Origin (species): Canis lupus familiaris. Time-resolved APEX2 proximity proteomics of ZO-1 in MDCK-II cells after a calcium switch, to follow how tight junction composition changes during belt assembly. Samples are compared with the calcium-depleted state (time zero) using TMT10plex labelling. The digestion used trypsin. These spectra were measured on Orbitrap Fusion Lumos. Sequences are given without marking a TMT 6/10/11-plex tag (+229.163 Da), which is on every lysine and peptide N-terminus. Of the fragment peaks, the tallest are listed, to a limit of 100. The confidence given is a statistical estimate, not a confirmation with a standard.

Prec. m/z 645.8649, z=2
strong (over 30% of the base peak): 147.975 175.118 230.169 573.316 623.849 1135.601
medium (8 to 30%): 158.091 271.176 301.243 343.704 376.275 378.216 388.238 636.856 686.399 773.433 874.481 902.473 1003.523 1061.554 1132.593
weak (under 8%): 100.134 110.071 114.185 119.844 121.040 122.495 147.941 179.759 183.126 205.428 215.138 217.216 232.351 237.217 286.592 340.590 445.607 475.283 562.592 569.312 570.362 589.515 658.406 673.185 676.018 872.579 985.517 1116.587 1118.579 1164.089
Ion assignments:
  158.091 y1-NH3
  175.118 y1
  230.169 tag ion
  271.176 y2-NH3
  388.238 b2
  573.316 b4
  636.856 precursor-H2O^2
  658.406 a5
  686.399 b5
  773.433 b6
  874.481 a7
  902.473 b7
  985.517 b8-H2O
  1003.523 b8
Suggested sequence: GTANLSETLR
P(correct): 0.99
Mods: only the fixed ones; Formula: C51[13C]4H96N15[15N]O19; Calculated mass: 1289.7142 Da; Precursor mass error: +0.8 ppm; Matched intensity: 43%; Bond coverage: 7 of 9; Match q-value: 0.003